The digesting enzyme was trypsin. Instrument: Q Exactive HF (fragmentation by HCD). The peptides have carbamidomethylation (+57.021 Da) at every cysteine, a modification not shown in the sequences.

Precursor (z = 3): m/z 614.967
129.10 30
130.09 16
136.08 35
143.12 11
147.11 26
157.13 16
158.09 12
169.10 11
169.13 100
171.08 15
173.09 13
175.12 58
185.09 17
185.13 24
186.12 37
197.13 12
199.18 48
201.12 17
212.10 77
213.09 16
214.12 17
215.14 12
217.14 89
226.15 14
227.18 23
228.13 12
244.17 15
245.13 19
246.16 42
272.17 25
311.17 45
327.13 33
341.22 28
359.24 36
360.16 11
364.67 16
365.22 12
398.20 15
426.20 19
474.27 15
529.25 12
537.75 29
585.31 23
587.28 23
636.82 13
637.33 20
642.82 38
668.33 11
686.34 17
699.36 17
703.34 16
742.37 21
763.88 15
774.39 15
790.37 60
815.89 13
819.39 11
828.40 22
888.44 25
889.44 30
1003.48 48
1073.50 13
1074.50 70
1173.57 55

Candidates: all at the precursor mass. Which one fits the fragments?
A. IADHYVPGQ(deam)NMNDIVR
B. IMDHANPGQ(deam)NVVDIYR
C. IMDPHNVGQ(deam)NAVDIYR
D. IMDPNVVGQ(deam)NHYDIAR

Candidate D: IMDPNVVGQ(deam)NHYDIAR. b and y ions matched: 2 for A, 4 for B, 4 for C and 15 for D.

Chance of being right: 0.85
Other candidates: IMDPNVVGQN(deam)HYDIAR, 0.15
Marked peaks, taking the likeliest candidate: [(136.08, "Imm-Y"), (158.09, "y1-NH3"), (175.12, "y1"), (217.14, "a2"), (245.13, "b2"), (246.16, "y2"), (311.17, "int(PNV)"), (327.13, "int(DPN)"), (359.24, "y3"), (360.16, "b3"), (426.20, "int(DPNV)"), (474.27, "y4"), (537.75, "y9++"), (587.28, "y10++"), (636.82, "y11++"), (637.33, "y5"), (742.37, "y13++"), (774.39, "y6"), (790.37, "b14-H2O++"), (888.44, "y7"), (1074.50, "y9"), (1173.57, "y10")]